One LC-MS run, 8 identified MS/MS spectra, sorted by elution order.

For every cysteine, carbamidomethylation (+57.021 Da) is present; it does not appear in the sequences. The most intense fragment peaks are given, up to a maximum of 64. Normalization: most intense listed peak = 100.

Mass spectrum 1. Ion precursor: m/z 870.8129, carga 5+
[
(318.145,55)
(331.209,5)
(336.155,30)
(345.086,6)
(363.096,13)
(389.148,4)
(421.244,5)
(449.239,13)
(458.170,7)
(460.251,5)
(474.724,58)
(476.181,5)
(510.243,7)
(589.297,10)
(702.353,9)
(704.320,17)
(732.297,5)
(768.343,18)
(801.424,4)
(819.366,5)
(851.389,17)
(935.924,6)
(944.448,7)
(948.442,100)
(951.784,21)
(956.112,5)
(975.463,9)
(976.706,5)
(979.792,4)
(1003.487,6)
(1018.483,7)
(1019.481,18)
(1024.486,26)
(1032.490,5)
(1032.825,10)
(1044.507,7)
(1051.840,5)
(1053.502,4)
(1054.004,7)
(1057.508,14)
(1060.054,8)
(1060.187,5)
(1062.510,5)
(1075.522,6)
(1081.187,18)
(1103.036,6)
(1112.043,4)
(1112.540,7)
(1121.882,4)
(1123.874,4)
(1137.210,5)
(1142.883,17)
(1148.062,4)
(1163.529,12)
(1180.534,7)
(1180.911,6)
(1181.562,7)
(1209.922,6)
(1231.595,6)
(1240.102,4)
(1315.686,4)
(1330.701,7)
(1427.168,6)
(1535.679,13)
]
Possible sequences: {"STFLCDSLGQAVFAPHIQIHEQPHTPGAM[Oxidation]GSAPFDEEGVR": "98%"}
Calculated mass: 4349.0270 Da
Bonds covered: 19 of 39
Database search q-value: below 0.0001
Peaks accounted for:
948.44  y8
474.72  y8^2+
318.15  b3-H2O
336.16  b3
1024.49  y28^3+
951.78  y26^3+
1081.19  y30^3+
768.34  y15^2+
1019.48  y9
851.39  y7
704.32  y6
1142.88  y32^3+
1057.51  y29^3+
449.24  b4
363.10  internal-CDS
1535.68  y15
1163.53  y11
589.30  y5
975.46  y27^3+
1180.53  b11
510.24  y9^2+
345.09  internal-CDS-H2O
1427.17  y26^2+
935.92  y18^2+
1231.60  b22-H2O^2+
476.18  internal-LCDS
421.24  a4
331.21  y3
460.25  y4
389.15  internal-LCD
1123.87  y31^3+

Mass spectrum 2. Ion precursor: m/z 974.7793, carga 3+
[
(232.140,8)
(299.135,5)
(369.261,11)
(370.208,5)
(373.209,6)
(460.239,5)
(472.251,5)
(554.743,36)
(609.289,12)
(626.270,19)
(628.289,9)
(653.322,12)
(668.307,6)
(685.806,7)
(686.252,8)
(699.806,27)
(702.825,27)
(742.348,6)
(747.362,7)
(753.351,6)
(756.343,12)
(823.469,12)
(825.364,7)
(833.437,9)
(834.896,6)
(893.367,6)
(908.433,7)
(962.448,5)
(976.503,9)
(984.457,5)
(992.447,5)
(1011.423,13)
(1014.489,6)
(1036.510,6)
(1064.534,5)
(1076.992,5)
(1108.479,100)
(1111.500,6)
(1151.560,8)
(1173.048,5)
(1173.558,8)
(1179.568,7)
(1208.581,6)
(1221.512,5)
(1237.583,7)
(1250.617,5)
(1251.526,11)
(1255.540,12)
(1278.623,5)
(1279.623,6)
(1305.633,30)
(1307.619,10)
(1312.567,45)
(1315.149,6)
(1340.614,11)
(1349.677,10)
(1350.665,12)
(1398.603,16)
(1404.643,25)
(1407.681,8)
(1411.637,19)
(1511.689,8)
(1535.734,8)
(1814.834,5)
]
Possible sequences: {"VLRPDM[Oxidation]SM[Oxidation]SSDFIVGFPGETDADFEK": "90%"}
Calculated mass: 2921.3099 Da
Bonds covered: 11 of 25
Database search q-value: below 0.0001
Peaks accounted for:
1108.48  y10
1312.57  y12
554.74  y10^2+
699.81  b12^2+
1411.64  y13
626.27  b11^2+
1398.60  b12
1011.42  y9
756.34  b13^2+
609.29  y5
1255.54  y11
1251.53  b11
369.26  b3
1511.69  b13
825.36  y7
1814.83  b16
962.45  b8

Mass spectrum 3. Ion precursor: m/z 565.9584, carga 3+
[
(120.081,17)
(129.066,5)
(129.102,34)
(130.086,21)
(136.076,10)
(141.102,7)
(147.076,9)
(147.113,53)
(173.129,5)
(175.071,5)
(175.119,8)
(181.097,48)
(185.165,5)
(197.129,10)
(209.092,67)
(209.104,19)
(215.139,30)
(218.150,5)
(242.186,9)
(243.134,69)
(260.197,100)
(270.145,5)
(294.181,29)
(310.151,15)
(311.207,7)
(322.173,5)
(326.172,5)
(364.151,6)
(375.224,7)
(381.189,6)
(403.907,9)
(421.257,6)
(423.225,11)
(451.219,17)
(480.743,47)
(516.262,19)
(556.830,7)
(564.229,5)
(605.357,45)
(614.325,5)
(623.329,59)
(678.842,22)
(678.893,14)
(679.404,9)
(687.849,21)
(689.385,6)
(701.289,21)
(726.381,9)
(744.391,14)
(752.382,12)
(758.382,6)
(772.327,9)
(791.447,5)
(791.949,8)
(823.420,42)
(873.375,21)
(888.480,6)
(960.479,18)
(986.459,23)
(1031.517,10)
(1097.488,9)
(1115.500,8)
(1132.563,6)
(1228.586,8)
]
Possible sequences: {"[Gln->pyro-Glu]-QPLELTAHAETFDIK": "99%"}
Calculated mass: 1694.8516 Da
Bonds covered: 11 of 14
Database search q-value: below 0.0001
Peaks accounted for:
260.20  y2
243.13  internal-LE
209.09  b2
147.11  y1
181.10  a2
480.74  y8^2+
823.42  y7
129.10  y1-H2O
215.14  internal-LT
294.18  a3
678.84  y12-H2O^2+
130.09  y1-NH3
687.85  y12^2+
516.26  y9^2+
209.10  internal-AH
960.48  y8
451.22  b4
120.08  F immonium
310.15  internal-TAH
744.39  y13^2+
752.38  y6
423.23  a4
1031.52  y9
197.13  internal-LT-H2O
242.19  y2-H2O
375.22  y3
364.15  internal-TFD
381.19  internal-TAHA
1132.56  y10
322.17  b3
614.33  y11-H2O^2+

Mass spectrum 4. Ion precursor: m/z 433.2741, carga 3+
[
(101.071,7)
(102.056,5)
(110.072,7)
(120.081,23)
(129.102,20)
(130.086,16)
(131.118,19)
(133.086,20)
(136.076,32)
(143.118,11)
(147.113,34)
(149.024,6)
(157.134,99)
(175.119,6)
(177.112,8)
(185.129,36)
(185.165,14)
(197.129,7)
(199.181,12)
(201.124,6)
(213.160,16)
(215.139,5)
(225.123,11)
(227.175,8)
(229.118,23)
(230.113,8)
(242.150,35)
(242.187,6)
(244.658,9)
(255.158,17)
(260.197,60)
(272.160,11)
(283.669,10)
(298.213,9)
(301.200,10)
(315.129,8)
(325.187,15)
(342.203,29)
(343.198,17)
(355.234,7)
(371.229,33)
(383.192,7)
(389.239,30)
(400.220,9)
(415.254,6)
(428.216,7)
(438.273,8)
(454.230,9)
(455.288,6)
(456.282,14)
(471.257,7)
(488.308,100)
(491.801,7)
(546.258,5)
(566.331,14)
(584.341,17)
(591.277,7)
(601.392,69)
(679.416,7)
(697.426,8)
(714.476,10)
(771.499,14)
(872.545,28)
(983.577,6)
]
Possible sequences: {"AILQTGLIVELK": "99%"}
Calculated mass: 1296.8017 Da
Bonds covered: 10 of 11
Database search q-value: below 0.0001
Peaks accounted for:
488.31  y4
157.13  a2
601.39  y5
260.20  y2
185.13  b2
242.15  internal-LQ
147.11  y1
371.23  y3-H2O
389.24  y3
342.20  internal-IVE
872.55  y8
229.12  internal-VE
129.10  y1-H2O
343.20  internal-LQT
584.34  b6
130.09  y1-NH3
213.16  internal-IV
325.19  internal-LQT-H2O
185.17  internal-IV-CO
566.33  b6-H2O
456.28  internal-ILQT
771.50  y7
199.18  internal-IL-CO
272.16  internal-TGL
714.48  y6
301.20  y5^2+
244.66  y4^2+
400.22  internal-LQTG
298.21  b3
230.11  internal-QT
227.18  internal-IL
697.43  b7
679.42  b7-H2O
101.07  Q immonium
491.80  y9-H2O^2+
355.23  internal-ILQ
242.19  y2-H2O
201.12  internal-VE-CO
983.58  y9-NH3
455.29  internal-LIVE
102.06  E immonium

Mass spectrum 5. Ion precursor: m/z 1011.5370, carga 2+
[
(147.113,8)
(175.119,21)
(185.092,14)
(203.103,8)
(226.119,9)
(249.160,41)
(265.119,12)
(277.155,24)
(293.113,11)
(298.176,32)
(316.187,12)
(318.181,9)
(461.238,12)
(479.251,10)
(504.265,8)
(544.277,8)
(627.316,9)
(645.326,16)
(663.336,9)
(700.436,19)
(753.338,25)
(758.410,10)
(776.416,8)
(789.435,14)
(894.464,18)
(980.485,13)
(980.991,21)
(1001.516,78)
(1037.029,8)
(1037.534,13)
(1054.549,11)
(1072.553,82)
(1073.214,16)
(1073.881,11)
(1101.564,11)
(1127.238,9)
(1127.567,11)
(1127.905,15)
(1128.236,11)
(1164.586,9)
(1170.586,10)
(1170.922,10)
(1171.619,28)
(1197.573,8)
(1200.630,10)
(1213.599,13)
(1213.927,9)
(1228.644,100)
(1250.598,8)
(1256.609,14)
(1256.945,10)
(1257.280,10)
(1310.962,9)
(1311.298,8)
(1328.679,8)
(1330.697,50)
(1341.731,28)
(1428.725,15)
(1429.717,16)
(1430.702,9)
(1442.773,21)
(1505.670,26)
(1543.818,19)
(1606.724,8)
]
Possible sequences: {"TTLYTTLGVAPDATLDEIK": "99%"}
Calculated mass: 2021.0569 Da
Bonds covered: 12 of 18
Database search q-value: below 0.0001
Peaks accounted for:
1228.64  y12
1072.55  y10
1001.52  y9
249.16  internal-LY-CO
298.18  b3-H2O
1341.73  y13
1171.62  y11
277.16  internal-LY
1442.77  y14
1543.82  y15
789.44  y7
185.09  b2-H2O
265.12  internal-YT
316.19  b3
461.24  b4-H2O
1054.55  y10-H2O
479.25  b4
663.34  b6-H2O
203.10  b2
504.27  y4
147.11  y1
776.42  b7-H2O

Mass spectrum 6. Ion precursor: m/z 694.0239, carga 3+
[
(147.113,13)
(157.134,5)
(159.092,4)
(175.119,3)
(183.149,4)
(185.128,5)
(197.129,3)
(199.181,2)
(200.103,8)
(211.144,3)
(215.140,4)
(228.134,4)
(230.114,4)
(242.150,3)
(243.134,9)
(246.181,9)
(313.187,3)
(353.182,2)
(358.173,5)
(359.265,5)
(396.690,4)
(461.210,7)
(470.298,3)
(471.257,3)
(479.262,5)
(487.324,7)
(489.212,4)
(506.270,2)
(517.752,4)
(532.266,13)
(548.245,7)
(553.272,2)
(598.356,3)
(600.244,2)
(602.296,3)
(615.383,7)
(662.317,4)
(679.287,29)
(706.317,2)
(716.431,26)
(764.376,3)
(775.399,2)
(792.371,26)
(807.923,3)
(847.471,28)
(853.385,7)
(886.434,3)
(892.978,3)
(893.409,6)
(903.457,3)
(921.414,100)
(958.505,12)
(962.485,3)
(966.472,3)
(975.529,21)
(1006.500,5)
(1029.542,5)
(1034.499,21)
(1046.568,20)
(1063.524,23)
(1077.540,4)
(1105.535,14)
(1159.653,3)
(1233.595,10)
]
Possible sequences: {"RDEFMLEIAQMTQQIVK": "99%"}
Calculated mass: 2079.0493 Da
Bonds covered: 14 of 16
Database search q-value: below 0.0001
Peaks accounted for:
921.41  b7
679.29  b5
847.47  y7
792.37  b6
716.43  y6
975.53  y8
1034.50  b8
1046.57  y9
1105.54  b9
147.11  y1
958.51  y8-NH3
1233.60  b10
246.18  y2
243.13  internal-LE
200.10  internal-AQ
461.21  b7^2+
548.25  b4
615.38  y5
487.32  y4
1006.50  a8
185.13  internal-IA
358.17  internal-TQQ
1029.54  y9-NH3
479.26  y8-H2O^2+
157.13  internal-IA-CO
359.27  y3
489.21  internal-QMTQ
396.69  b6^2+
230.11  internal-TQ
215.14  internal-LE-CO
1077.54  a9
517.75  b8^2+
242.15  internal-QI
1159.65  y10
764.38  a6
313.19  internal-IAQ
471.26  internal-TQQI
962.49  y16^2+
470.30  y4-NH3
598.36  y5-NH3
553.27  b9^2+

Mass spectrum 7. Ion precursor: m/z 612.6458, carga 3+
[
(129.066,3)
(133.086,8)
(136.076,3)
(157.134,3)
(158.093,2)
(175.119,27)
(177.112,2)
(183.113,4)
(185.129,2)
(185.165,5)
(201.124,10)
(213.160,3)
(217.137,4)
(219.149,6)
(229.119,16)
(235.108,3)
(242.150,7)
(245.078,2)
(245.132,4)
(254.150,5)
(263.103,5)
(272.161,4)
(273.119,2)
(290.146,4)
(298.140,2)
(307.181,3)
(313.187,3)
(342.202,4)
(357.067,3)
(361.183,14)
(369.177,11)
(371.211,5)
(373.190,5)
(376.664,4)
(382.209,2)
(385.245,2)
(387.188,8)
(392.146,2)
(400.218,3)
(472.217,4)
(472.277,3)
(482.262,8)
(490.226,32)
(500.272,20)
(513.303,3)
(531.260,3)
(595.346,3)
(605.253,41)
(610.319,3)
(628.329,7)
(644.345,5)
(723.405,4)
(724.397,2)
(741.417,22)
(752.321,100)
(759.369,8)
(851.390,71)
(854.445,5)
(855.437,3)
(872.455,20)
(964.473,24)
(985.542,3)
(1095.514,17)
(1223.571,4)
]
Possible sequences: {"IDLSALQMLVFDEADR": "99%"}
Calculated mass: 1834.9135 Da
Bonds covered: 13 of 15
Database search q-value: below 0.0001
Peaks accounted for:
752.32  y6
851.39  y7
605.25  y5
490.23  y4
175.12  y1
964.47  y8
741.42  b7
872.46  b8
500.27  b5
1095.51  y9
229.12  b2
361.18  y3
201.12  a2
387.19  internal-DLSA
482.26  b5-H2O
242.15  internal-LQ
263.10  internal-FD
185.17  internal-LV-CO
254.15  internal-LSA-H2O
373.19  internal-LQM
854.45  b8-H2O
272.16  internal-LSA
1223.57  y10
217.14  internal-ML-CO
245.13  internal-ML
472.22  y4-H2O
342.20  b3
290.15  y2
723.41  b7-H2O
376.66  y6^2+
313.19  internal-ALQ
855.44  b8-NH3
595.35  b6-H2O
400.22  internal-SALQ
472.28  a5
157.13  internal-AL-CO
235.11  internal-FD-CO
985.54  b9
213.16  internal-LV
385.25  internal-LSAL
273.12  y2-NH3
158.09  y1-NH3
245.08  internal-DE
392.15  internal-FDE
185.13  internal-AL

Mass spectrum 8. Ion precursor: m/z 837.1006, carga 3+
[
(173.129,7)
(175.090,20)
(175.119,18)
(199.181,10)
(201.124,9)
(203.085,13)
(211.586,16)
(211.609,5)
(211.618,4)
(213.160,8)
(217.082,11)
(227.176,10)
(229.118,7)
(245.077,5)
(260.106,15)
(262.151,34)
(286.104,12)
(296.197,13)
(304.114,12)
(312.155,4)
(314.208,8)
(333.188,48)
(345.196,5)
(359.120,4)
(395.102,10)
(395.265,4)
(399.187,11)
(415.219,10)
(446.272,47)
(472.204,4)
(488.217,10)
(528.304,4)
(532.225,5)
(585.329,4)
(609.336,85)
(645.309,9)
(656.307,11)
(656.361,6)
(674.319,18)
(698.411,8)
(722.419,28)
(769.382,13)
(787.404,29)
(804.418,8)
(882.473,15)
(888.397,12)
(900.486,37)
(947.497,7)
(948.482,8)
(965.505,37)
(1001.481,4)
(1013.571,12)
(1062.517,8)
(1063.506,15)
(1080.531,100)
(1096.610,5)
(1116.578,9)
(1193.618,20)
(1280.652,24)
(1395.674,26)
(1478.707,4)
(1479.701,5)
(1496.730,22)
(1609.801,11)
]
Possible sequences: {"AMGLDSVLIITDSLDENLYLASR": "99%"}
Calculated mass: 2508.2782 Da
Bonds covered: 18 of 22
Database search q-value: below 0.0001
Peaks accounted for:
1080.53  y9
609.34  y5
333.19  y3
446.27  y4
965.51  y8
900.49  b9
262.15  y2
787.40  b8
722.42  y6
1395.67  y12
1280.65  y11
1496.73  y13
175.09  a2
1193.62  y10
175.12  y1
674.32  b7
882.47  b9-H2O
260.11  b3
1063.51  y9-NH3
203.09  b2
1013.57  b10
286.10  internal-TDS-H2O
304.11  internal-TDS
217.08  internal-TD
656.31  b7-H2O
1609.80  y14
488.22  b5
199.18  internal-LI-CO
227.18  internal-LI
415.22  internal-LDSV
201.12  internal-SL
1062.52  y9-H2O
948.48  y8-NH3
213.16  internal-VL
173.13  internal-SL-CO
947.50  y8-H2O
229.12  internal-LD
1096.61  b11-H2O
245.08  internal-DE
1479.70  y13-NH3
359.12  internal-DEN
472.20  internal-LDEN
1478.71  y13-H2O

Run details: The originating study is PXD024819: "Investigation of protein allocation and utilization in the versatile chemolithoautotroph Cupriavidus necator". The sample material stems from Cupriavidus necator H16. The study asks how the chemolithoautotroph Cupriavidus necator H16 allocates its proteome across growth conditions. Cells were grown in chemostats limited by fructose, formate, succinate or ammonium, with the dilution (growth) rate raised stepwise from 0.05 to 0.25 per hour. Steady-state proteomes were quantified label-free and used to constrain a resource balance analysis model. Proteolysis: trypsin. Note that the data were acquired on Q Exactive HF with HCD fragmentation.